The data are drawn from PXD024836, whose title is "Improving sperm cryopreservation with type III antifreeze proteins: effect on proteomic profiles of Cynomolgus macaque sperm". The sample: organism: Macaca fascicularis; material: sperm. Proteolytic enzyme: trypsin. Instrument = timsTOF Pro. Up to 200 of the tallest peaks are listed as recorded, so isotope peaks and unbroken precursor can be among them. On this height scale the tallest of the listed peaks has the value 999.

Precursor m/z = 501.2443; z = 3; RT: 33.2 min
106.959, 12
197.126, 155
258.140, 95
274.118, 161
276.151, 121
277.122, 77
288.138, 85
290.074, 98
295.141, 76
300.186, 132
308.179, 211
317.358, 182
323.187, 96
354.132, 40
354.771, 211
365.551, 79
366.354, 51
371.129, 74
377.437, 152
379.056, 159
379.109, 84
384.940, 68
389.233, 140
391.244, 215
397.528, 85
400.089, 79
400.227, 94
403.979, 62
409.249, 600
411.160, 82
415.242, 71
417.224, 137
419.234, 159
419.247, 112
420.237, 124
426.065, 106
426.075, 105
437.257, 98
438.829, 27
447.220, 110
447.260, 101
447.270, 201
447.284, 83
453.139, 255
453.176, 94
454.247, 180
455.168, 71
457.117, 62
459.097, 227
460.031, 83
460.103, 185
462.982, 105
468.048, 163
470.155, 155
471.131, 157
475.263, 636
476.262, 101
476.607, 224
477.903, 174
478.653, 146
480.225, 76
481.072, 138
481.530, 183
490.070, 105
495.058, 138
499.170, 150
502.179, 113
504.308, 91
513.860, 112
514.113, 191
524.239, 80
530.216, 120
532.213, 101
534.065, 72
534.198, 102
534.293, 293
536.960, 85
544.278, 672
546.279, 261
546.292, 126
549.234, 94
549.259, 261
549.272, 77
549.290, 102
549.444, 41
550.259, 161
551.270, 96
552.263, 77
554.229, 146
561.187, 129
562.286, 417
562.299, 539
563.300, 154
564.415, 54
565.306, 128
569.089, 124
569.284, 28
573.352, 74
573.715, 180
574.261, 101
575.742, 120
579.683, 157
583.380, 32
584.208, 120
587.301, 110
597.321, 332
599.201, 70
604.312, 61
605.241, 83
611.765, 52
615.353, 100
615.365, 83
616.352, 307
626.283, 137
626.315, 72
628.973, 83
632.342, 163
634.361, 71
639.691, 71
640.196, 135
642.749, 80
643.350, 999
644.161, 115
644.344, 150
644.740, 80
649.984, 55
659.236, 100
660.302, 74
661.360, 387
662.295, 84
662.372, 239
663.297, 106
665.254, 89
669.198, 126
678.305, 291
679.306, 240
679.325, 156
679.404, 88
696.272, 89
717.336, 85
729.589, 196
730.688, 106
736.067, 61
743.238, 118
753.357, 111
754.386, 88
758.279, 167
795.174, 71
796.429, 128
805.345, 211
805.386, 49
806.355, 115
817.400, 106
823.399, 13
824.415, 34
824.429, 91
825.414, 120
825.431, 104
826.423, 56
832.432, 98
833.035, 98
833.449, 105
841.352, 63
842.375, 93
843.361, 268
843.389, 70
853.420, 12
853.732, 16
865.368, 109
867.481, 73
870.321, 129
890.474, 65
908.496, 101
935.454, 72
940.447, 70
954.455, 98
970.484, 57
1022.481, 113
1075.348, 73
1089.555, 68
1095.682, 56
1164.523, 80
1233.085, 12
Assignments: b6-H2O+ (643.350), b5-H2O+ (544.278), b4+ (475.263), b5+ (562.299), b6+ (661.360), y5+ (678.305), y4+ (549.259), YEC[Carbamidomethyl] internal (453.139), y5+ iso1 (679.306), a4+ (447.270), a2+ (197.126), b5+ iso1 (563.300), y3+ (389.233), a7+ (796.429), y2+ (276.151), b4+ iso1 (476.262), y9-NH3++ (574.261), y2-H2O+ (258.140), y9+ (1164.523), y5-H2O+ (660.302), b8-H2O+ (935.454), y7+ (940.447), y6+ (841.352), b7+ (824.415)
Candidate peptides:
#1 [Glu->pyro-Glu]-EILHSVYEC[Carbamidomethyl]IEK: leaning
Observed mass: 1500.711 Da